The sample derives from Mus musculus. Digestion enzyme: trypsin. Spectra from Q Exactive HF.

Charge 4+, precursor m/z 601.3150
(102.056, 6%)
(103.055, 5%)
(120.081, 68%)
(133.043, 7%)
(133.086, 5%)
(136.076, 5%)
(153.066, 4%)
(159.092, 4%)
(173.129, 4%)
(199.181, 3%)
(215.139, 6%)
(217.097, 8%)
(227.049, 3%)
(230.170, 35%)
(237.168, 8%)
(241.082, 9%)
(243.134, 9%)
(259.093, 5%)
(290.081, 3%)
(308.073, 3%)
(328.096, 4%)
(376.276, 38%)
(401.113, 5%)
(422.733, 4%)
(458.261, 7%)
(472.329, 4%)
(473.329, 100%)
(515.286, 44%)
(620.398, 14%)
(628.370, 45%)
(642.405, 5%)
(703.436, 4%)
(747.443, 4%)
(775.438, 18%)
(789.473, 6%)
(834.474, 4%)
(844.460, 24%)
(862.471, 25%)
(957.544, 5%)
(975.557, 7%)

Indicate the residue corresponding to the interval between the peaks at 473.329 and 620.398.
A residue mass of 147.068, that of phenylalanine (F), matches the observed gap of 147.069.

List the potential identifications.
[+229.1629]-PMGIFSILEEEC[+57.0215]M[+15.9949]FPK[+229.1629]
Reliability: 0.99
Lower-ranked matches: -

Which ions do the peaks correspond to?
102.056: immonium E, 120.081: immonium F, 133.043: immonium C(cam), 215.139: int. LE-CO, 230.170: whole tag, 237.168: y2++, 241.082: int. EE-H2O, 243.134: int. LE, 259.093: int. EE, 290.081: int. EC[+57.0215], 308.073: int. C[+57.0215]M[+15.9949], 376.276: y1, 458.261: b2, 473.329: y2, 515.286: b3, 620.398: y3, 628.370: b4, 703.436: y4-CH4SO, 747.443: a5, 775.438: b5, 834.474: a6, 844.460: b6-H2O, 862.471: b6, 957.544: b7-H2O, 975.557: b7